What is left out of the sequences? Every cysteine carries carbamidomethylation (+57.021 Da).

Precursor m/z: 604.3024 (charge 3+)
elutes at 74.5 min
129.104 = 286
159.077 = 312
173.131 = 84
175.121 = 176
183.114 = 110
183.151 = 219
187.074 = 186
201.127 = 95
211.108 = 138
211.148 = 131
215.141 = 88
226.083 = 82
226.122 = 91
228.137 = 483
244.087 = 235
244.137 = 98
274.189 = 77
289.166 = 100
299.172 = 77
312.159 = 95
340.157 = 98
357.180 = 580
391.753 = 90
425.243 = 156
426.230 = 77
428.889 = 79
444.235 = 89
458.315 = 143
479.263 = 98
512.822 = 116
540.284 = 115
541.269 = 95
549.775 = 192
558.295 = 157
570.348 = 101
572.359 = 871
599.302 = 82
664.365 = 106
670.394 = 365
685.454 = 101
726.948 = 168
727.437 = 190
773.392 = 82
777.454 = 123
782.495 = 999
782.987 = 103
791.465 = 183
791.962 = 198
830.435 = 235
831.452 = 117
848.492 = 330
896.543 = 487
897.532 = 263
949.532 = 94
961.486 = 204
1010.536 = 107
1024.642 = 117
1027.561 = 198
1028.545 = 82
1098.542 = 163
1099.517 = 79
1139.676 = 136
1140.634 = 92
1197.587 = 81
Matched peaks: 175.121: y1 +R; 289.166: y3 +GG; 830.435: y8; 961.486: y9 +M; 1098.542: y10 +H; 549.775: y10 2+; 599.302: y11 2+ +V; 187.074: b2 +DA; 541.269: y10-NH3 2+; 159.077: a2
Candidates, best first:
1) DAENAIVHMGGQWLGGR (95%)
Monoisotopic mass: 1809.8581 Da; Error: +15.1 ppm; Bond coverage: 7 of 16; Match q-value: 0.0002; Protein: Nucleolysin TIAR (TIAL1, Q01085); Neutral mass: 1809.885 Da; Stretches of unproven order: D1-A2, E3-I6, G10-L14

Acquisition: Organism: Homo sapiens. Conditions of this sample: strain: HK-2; material: cells; treatment: sodium oxalate. Proteins were cut into peptides with trypsin. Mass spectrometer: Q Exactive. Fragmentation method: HCD.